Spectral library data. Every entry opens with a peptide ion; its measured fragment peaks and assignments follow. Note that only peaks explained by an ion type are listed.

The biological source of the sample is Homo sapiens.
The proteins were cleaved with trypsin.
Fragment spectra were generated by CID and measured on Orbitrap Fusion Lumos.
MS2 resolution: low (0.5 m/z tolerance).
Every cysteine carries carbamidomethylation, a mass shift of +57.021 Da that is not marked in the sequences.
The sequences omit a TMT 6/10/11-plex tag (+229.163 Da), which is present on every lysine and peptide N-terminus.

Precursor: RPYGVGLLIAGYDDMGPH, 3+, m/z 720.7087
235.10	76	y2-H2O
253.12	58	y2
310.18	73	y3
430.31	44	b6 2+
441.17	378	y4
442.15	128	y4 13C
472.67	77	y9-H2O 2+
486.99	241	b7 2+
543.65	884	b8 2+
556.17	126	y5
557.19	53	y5 13C
600.18	999	b9 2+
635.31	343	b10 2+
664.24	239	b11 2+
745.56	54	b12 2+
803.27	497	b13 2+
834.26	62	y7
859.47	38	b6
860.35	244	b14 2+
891.31	375	y8
926.36	226	b15 2+
962.32	317	y9
972.53	51	b7
1075.43	102	y10
1085.64	86	b8
Conf.: high, 99%

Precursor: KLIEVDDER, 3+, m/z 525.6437
175.06	23	y1
304.19	310	y2
407.34	29	b3 2+
419.19	24	y3
471.80	50	b4 2+
578.89	95	b6 2+
636.47	999	b7 2+
700.88	59	b8 2+
Conf.: high, 99%